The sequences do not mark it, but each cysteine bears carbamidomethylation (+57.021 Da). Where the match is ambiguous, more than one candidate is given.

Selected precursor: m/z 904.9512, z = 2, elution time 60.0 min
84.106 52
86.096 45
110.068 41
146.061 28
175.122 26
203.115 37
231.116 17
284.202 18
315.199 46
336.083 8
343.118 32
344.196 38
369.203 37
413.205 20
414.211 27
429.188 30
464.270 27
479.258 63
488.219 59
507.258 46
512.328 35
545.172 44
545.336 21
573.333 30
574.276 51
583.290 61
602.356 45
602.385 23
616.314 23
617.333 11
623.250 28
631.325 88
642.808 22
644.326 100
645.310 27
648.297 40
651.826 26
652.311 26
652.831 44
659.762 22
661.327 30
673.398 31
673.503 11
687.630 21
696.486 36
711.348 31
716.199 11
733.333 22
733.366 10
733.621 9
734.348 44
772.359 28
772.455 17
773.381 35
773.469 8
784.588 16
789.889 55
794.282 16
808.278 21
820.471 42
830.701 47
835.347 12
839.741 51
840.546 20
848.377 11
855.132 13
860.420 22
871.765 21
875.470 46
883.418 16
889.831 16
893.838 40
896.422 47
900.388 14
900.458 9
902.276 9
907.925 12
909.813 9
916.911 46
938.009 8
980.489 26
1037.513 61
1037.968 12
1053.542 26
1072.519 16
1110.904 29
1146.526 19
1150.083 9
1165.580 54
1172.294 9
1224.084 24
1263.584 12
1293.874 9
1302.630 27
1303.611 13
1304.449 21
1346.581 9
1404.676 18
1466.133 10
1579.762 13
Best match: VMLYHQGCFAGGTVLR (prob. 99%)
Formula: C80H125N23O21S2
Precursor error: +0.9 ppm
Matched intensity: 32%
Precursor neutral mass: 1807.888 Da
Fragment ions:
b5 644.326
y10 1037.513
y11^2 583.290
y14^2 789.889
y11 1165.580
y11-18^2 574.276
precursor-17^2 896.422
b4 507.258
Imm-L/I 86.096
y6 602.356
y8 820.471
b3 344.196
y7 673.398
YHQ internal 429.188
LYH internal 414.211
y12 1302.630
y12^2 651.826
y1 175.122
y9 980.489
y12-18^2 642.808
y5 545.336
b2 231.116
y13^2 733.366

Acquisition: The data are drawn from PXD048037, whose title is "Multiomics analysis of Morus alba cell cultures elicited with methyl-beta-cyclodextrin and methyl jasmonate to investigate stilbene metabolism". Sample organism: Morus alba. Experimental condition: material: suspension culture cells; extract: total protein, phenol extraction, tryptic digest. Digest: trypsin. Setup: 6550 iFunnel Q-TOF LC/MS, CID.